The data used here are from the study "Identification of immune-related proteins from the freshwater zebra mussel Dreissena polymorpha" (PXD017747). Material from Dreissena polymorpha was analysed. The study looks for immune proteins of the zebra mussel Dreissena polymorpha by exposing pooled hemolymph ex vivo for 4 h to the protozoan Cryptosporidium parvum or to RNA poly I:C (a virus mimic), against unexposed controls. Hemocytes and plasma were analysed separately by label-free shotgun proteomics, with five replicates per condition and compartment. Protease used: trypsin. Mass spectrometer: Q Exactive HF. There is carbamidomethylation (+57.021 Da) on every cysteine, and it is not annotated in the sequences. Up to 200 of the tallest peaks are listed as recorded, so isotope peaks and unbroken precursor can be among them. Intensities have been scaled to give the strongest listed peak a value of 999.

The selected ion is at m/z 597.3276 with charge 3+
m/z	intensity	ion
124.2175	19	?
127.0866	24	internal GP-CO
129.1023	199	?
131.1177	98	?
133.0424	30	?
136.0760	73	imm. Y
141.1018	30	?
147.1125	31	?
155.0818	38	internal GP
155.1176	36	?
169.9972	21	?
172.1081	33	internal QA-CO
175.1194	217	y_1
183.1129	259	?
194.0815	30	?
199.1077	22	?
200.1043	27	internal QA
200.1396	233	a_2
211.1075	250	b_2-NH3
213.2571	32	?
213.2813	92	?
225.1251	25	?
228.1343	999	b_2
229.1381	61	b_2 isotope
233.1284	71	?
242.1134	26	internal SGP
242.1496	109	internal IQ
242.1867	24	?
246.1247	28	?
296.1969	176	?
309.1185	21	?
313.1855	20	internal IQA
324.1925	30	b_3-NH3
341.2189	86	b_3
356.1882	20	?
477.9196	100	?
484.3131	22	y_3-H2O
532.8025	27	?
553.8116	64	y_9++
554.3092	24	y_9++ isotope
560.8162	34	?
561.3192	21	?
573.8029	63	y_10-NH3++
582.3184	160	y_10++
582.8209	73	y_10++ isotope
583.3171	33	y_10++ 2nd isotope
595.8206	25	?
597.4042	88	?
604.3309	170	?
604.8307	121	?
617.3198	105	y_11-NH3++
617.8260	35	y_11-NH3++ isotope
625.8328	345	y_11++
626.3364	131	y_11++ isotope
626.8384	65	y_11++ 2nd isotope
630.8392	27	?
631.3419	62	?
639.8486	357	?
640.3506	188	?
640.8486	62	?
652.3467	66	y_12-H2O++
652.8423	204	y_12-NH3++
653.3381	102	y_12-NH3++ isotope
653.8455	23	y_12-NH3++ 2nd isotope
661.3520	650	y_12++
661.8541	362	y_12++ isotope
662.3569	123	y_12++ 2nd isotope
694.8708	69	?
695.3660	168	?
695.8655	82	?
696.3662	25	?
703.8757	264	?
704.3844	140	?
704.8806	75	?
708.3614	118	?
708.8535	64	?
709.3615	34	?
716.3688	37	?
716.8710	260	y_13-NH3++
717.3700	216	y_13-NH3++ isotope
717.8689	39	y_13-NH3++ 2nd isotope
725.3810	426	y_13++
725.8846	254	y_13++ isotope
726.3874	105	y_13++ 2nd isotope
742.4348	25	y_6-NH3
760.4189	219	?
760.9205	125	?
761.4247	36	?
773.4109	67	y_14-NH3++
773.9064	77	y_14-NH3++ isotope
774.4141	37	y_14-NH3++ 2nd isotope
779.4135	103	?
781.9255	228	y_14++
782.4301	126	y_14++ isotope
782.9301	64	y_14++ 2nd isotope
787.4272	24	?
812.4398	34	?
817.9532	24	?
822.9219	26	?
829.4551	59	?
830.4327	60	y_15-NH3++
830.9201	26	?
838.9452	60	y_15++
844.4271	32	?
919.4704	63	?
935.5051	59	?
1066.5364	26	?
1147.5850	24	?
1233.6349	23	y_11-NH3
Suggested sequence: LNIQASGPYSSVAK[+43.0058]RR (fairly high)
Mods: carbamylation on K14
Elemental formula: C76H128N26O24
Theoretical neutral mass: 1788.9595 Da
Explained intensity: 61%